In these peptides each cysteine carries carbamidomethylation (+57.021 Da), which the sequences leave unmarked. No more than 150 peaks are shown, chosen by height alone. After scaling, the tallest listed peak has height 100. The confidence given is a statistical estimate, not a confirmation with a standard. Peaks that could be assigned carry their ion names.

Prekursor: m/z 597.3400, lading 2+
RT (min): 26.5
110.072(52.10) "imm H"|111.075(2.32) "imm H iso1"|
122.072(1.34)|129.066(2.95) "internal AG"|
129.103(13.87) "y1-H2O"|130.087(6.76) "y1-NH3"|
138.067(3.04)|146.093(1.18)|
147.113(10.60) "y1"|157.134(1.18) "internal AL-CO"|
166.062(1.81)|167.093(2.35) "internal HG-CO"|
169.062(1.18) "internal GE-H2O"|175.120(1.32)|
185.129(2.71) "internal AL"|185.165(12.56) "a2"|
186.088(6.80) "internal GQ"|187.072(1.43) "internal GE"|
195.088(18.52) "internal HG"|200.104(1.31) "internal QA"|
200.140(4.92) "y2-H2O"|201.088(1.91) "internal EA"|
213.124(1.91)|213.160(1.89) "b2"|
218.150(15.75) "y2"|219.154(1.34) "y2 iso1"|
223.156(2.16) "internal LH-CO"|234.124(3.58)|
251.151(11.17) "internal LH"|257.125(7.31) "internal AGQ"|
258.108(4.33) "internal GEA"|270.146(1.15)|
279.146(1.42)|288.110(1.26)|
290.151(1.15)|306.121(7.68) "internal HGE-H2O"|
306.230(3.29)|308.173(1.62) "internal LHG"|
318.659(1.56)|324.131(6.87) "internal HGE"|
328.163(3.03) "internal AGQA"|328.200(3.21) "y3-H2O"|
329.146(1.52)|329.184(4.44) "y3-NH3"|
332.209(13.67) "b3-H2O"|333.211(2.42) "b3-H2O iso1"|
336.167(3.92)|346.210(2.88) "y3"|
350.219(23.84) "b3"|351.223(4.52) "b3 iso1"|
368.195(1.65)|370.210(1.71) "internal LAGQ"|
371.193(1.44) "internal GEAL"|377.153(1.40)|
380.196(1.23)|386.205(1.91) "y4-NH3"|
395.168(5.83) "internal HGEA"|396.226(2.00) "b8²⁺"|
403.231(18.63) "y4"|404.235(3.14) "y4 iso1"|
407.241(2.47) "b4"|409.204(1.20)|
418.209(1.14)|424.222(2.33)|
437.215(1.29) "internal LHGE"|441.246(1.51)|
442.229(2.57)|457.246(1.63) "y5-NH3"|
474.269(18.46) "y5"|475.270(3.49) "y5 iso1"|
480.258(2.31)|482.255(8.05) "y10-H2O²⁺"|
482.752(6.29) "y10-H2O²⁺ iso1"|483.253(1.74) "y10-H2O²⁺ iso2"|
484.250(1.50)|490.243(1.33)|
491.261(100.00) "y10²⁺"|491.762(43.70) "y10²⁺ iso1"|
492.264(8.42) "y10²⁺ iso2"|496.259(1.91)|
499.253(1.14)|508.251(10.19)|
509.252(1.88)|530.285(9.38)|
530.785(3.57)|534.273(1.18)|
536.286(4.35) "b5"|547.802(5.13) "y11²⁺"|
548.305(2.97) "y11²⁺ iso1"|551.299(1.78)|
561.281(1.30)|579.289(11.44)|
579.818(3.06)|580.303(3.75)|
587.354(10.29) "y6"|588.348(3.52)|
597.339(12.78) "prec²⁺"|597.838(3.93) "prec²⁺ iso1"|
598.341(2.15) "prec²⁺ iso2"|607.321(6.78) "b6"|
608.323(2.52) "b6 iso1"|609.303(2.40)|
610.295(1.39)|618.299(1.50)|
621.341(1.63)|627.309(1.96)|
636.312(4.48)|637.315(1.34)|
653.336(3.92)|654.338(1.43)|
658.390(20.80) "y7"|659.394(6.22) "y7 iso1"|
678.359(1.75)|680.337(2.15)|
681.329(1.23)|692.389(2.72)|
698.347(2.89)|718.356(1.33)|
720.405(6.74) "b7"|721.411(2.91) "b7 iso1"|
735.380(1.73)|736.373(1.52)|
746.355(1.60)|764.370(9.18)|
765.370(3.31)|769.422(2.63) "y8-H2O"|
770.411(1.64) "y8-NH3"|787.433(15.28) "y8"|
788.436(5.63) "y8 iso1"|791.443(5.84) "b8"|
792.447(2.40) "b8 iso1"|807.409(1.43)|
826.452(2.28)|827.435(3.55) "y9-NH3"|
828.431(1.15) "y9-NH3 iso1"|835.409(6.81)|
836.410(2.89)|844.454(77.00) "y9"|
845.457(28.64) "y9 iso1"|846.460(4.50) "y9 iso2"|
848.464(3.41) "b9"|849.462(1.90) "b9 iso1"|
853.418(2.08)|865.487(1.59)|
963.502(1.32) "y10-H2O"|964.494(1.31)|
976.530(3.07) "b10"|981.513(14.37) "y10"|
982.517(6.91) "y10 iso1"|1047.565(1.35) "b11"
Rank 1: VLHGEALAGQAK
Chance of being right: 99%
Modified residues: none; Formula: C52H88N16O16; Mass error: +7.6 ppm; Share of listed intensity explained: 82%; Bond coverage: 11 of 11; Protein: Adenylyltransferase and sulfurtransferase MOCS3 (MOCS3, O95396); Taxon: Homo sapiens

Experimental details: The biological source of the sample is Homo sapiens. Fragmentation used: HCD.